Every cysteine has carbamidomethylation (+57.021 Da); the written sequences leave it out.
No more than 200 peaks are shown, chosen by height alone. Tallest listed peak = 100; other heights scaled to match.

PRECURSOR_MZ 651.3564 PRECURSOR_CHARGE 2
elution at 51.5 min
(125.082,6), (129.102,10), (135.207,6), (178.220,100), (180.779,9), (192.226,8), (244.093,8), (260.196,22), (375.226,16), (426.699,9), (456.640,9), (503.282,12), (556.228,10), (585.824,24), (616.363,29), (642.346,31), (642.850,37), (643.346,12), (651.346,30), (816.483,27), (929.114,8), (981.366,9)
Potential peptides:
#1 QDK[GG]SIIQDLK: confident
PTMs: a diglycine remnant of ubiquitin on K3; Calculated mass: 1300.6987 Da; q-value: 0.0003; Protein: Ubiquitin carboxyl-terminal hydrolase 24 (USP24, Q9UPU5); Location: 654-663; Protein's organism: Homo sapiens; Neutral mass: 1300.698 Da
Peak assignments: y1-H2O 129.102, b2 244.093, y2 260.196, y3 375.226, y4 503.282, b4-NH3 556.228, y5 616.363, precursor-H2O^2+ 642.346, precursor-NH3^2+ 642.850, precursor-NH3^2+ 13C 643.346, y7 816.483

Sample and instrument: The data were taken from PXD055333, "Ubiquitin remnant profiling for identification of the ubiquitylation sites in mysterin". organism=Homo sapiens. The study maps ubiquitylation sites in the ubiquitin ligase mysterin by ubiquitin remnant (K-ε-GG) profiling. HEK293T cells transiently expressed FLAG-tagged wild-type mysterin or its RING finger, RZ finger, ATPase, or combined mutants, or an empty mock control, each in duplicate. Conditions of this sample: strain: HEK293T; material: cells; genotype: mysterin RING finger mutant (H4014N) overexpression; extract: K-ε-GG ubiquitin remnant peptide enrichment. Digestion protease: trypsin. Precursors were fragmented using HCD; instrument: Orbitrap Fusion Lumos.